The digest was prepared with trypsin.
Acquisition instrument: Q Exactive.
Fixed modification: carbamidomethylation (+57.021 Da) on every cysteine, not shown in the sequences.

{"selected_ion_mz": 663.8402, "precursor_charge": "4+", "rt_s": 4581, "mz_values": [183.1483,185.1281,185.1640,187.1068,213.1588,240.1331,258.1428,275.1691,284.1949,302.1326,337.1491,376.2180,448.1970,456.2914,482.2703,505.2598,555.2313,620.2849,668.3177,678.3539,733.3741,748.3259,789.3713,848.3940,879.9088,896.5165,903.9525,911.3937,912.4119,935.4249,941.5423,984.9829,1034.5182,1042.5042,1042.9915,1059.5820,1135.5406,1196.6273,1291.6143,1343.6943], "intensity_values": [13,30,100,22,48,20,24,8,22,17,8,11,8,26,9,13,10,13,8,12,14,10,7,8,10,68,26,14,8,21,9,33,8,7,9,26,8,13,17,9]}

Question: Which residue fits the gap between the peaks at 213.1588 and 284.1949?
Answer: The difference is 71.0361, which corresponds to alanine (A), residue mass 71.0371.

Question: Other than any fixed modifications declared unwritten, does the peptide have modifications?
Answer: Yes. The peptide carries the following: deamidation on N20.

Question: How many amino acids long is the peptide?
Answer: 24 residues.

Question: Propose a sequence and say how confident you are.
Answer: VIAVSVDPLDSHKGWISDIN[Deamidated]ETQK [0.99]

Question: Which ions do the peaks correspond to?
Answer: {"y2": 275.17, "y3": 376.22, "y4": 505.26, "y5": 620.28, "y6": 733.37, "y7": 848.39, "y8": 935.42, "y11": 1291.61, "y15++": 879.91, "y17++": 984.98, "y18++": 1042.50, "y20++": 1135.54, "b2": 213.16, "b3": 284.19, "b19+++": 678.35, "y2-NH3": 258.14, "y5-NH3++": 302.13, "a2": 185.16, "internal IA": 185.13, "internal VS": 187.11}

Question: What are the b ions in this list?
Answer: b2, b3 and b19.

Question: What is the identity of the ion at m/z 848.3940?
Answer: You are looking at y7 at m/z 848.3940, which corresponds to the last 7 residues (DINETQK), charge 1+.

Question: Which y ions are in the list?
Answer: y2, y3, y4, y5, y6, y7, y8, y11, y15, y17, y18 and y20.